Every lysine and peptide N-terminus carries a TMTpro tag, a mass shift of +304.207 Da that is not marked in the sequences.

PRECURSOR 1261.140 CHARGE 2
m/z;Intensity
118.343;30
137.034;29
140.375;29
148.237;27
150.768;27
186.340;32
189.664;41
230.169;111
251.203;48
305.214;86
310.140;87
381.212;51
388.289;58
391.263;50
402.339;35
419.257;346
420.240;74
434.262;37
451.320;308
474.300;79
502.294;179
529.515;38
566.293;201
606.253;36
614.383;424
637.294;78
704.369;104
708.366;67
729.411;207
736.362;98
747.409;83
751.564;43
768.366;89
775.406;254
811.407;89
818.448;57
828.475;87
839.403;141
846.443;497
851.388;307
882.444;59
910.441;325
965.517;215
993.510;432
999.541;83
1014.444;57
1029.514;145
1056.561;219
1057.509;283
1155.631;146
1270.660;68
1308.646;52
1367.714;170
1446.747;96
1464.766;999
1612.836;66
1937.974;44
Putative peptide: NM[Oxidation]W[Oxidation]AAFPPDVGGNVDYK, probability 0.90
Elemental formula: C102[13C]14H171N23[15N]4O33S
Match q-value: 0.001
Precursor neutral mass: 2520.265 Da
Assigned peaks:
tag ion 305.214
PPD internal 310.140
a1 391.263
b1 419.257
y1 451.320
b2-CH4SO 502.294
b2 566.293
y2 614.383
b3-CH4SO 704.369
y3 729.411
b3 768.366
b4-CH4SO 775.406
a4 811.407
y4 828.475
b4 839.403
b5-CH4SO 846.443
a5 882.444
b5 910.441
b6-CH4SO 993.510
y6 999.541
a6 1029.514
y7 1056.561
b6 1057.509
y8 1155.631
y9 1270.660
y10 1367.714
y11-H2O 1446.747
y11 1464.766
y15-H2O 1937.974

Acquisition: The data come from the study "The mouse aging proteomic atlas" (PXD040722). Species of origin: Mus musculus. Experimental condition: strain: C57BL/6J; genotype: wild type; mixed in run: ages 6, 15, 24 and 30 months. Peptides were generated by digestion with trypsin. What were the spectra measured on? Orbitrap Fusion Lumos.